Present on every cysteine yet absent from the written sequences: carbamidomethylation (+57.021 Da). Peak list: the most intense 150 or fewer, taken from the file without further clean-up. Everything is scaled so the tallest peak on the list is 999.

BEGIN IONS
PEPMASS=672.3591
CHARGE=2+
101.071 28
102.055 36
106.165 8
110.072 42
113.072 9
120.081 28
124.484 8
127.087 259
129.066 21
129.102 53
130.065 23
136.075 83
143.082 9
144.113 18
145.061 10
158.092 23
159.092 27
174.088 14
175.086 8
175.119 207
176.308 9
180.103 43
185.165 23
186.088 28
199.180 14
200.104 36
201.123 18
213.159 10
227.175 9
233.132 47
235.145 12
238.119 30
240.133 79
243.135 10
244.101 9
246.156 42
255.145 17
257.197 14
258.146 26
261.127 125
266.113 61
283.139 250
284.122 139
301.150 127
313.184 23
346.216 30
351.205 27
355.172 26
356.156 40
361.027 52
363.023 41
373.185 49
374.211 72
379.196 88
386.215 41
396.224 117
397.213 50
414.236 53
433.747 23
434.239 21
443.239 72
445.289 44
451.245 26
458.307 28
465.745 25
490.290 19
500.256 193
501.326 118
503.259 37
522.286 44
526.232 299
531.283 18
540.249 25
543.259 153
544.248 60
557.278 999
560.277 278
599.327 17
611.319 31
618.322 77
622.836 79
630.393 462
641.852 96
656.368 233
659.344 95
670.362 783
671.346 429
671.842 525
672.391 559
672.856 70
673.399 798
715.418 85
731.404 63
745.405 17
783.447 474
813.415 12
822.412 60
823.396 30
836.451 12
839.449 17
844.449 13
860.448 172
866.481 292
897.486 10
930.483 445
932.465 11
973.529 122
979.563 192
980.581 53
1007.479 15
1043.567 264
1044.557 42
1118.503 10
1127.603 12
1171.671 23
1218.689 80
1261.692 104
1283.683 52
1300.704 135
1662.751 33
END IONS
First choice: EK[Carbamyl]IM[Oxidation]ILGGGPNR
Chance of being right: 85%
PTMs: carbamylation on K2 and oxidation on M4; Error: +0.7 ppm; Share of listed intensity explained: 43%; Backbone bonds with an ion: 9 of 11; Protein: Carbamoyl phosphate synthase large chain (carB, P38100); Residues: 559-570; Taxon: Pseudomonas aeruginosa; Neutral mass: 1342.704 Da; Residues the ladder does not order: E1-K2, P10-N11
Matched peaks: y1 = 175.12 | y3 = 386.22 | y4 = 443.24 | y5 = 500.26 | y6 = 557.28 | y7 = 670.36 | y8 = 783.45 | y9 = 930.48 | y9^2 = 465.75 | y10 = 1043.57 | y10^2 = 522.29 | b2 = 301.15 | b3 = 414.24 | b8^2 = 451.25 | y1-17 = 158.09 | y6-17 = 540.25 | y9-64 = 866.48 | y9-64^2 = 433.75 | y10-64 = 979.56 | y10-64^2 = 490.29 | y11-17^2 = 599.33 | b2-18 = 283.14 | b2-17 = 284.12 | b3-18 = 396.22 | b4-18 = 543.26 | b4-17 = 544.25 | a1 = 102.06 | int(IL-28) = 199.18 | int(IL) = 227.18 | int(IM[Oxidation]-28) = 233.13 | int(IM[Oxidation]) = 261.13 | int(IM[Oxidation]I) = 374.21

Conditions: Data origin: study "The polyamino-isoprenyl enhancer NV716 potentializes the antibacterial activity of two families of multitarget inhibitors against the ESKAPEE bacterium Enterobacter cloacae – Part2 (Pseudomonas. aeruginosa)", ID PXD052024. In terms of species, the sample is from Pseudomonas aeruginosa BWHPSA046. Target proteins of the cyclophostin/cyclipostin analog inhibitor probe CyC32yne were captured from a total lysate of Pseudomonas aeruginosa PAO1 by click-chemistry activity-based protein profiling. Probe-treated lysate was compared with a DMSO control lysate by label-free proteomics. Conditions of this sample: strain: PAO1; material: total cell lysate; extract: streptavidin enrichment of desthiobiotin-clicked proteins. Proteins were proteolysed with trypsin. Spectrometer: Q Exactive Plus. The software merged each recognised isotope cluster into one peak at charge 1.